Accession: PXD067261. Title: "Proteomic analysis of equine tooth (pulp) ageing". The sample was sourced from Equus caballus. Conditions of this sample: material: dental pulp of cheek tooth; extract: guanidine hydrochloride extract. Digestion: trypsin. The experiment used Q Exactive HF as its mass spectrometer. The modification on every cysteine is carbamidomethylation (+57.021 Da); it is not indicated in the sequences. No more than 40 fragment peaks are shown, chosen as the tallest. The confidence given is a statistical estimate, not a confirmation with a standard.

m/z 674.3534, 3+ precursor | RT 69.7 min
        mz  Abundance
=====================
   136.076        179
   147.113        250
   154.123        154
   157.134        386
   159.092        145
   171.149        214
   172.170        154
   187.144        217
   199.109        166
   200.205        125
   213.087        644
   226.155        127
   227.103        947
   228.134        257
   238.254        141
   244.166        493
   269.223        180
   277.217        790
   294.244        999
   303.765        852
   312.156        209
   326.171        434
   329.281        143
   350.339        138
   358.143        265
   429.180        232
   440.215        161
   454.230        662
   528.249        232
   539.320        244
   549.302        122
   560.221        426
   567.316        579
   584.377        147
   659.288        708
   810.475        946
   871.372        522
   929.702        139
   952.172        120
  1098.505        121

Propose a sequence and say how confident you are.
MPEMAVPDVQLPEVQLPK 0.99

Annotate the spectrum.
147.113: y1, 226.155: y2-H2O, 244.166: y2, 312.156: int. VPD, 326.171: int. PEV, 358.143: b3, 429.180: int. PEMA, 440.215: int. PDVQ, 454.230: int. PEVQ, 528.249: int. PEMAV, 560.221: b5, 567.316: int. PEVQL, 584.377: y5, 659.288: b6, 810.475: y7, 871.372: b8, 1098.505: b10

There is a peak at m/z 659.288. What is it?
m/z 659.288 represents b6, namely the first 6 residues (MPEMAV), charge 1+.

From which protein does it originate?
Periaxin (PRX, A0A3Q2I4C1), residues 656 to 673.

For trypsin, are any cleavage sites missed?
Count: 0.